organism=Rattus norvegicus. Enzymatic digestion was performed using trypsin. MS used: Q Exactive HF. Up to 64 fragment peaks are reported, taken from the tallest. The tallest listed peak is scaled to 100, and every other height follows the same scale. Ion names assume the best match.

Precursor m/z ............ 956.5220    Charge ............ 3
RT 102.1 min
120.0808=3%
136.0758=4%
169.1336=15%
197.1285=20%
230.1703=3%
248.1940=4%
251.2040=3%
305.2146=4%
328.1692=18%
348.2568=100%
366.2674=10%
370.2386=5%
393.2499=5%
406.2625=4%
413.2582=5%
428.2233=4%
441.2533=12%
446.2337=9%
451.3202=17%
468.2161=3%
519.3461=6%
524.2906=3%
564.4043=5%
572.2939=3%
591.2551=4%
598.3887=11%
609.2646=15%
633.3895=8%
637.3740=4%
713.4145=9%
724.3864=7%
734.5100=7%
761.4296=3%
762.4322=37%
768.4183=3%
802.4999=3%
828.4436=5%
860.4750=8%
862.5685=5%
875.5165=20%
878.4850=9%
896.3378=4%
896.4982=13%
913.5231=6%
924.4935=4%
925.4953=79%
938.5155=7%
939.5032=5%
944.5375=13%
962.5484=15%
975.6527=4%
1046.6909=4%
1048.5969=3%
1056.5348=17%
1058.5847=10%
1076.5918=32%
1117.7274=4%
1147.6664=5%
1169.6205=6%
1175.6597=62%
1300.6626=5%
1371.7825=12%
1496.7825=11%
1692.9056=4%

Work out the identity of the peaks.
120.0808 is imm(F), 169.1336 is internal VP-CO, 197.1285 is internal VP, 305.2146 is tag ion, 328.1692 is internal PVM, 393.2499 is internal VPVP, 406.2625 is b1, 441.2533 is internal PVML, 451.3202 is y1, 519.3461 is b2, 524.2906 is internal PVPVM, 572.2939 is internal PVMLM, 598.3887 is y2, 633.3895 is b3, 637.3740 is internal PVPVML, 713.4145 is y3, 762.4322 is b4, 828.4436 is y4, 875.5165 is b5, 896.4982 is y13++, 925.4953 is y5, 944.5375 is b6-H2O, 962.5484 is b6, 1048.5969 is a7, 1056.5348 is y6, 1058.5847 is b7-H2O, 1076.5918 is b7, 1147.6664 is a8, 1169.6205 is y7, 1175.6597 is b8, 1300.6626 is y8, 1371.7825 is b10, 1496.7825 is y10, 1692.9056 is y12

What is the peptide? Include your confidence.
(+304.21)-TINELSNVPVPVMLMPDDFK(+304.21) [near certain, 99%]